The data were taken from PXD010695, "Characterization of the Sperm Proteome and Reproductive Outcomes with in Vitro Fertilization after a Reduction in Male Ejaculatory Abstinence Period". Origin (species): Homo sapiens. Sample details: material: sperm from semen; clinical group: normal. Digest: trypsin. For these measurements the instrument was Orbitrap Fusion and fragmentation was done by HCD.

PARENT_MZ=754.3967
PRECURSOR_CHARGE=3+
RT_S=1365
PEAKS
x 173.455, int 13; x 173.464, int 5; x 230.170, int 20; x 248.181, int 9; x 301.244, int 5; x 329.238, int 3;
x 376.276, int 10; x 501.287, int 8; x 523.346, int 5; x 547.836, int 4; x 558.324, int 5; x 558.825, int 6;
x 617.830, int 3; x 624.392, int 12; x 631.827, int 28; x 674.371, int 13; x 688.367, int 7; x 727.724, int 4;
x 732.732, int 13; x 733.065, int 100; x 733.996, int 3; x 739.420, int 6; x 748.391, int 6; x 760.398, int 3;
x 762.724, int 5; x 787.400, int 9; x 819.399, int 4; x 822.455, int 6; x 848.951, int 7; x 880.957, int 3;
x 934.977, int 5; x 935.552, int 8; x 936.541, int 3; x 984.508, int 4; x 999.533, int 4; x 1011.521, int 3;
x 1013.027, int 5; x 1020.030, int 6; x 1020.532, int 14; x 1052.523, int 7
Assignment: [+229.1629]-VGDK[+229.1629]EC[+57.0215]DIM[+15.9949]DTFK[+229.1629], 99%
Calculated monoisotopic mass: 2260.1688 Da; Precursor error: -0.2 ppm; Share of listed intensity explained: 61%; Cleavages seen: 8 of 12; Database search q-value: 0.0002; Protein: Dynein axonemal heavy chain 8 (DNAH8, Q96JB1); Residues: 3544-3556; Protein's organism: Homo sapiens; Order taken from the database: G2-D3, K4-D7
Interpreted peaks: cleaved tag (230.170); a1 (301.244); b1 (329.238); y1 (376.276); b3 (501.287); y2 (523.346); y3 (624.392); b7++ (631.827); b8++ (688.367); precursor-CH4SO+++ (733.065); y4 (739.420); precursor-H2O+++ (748.391); b10++ (819.399); y5-CH4SO (822.455); y10-CH4SO++ (848.951); y10++ (880.957); y6 (999.533)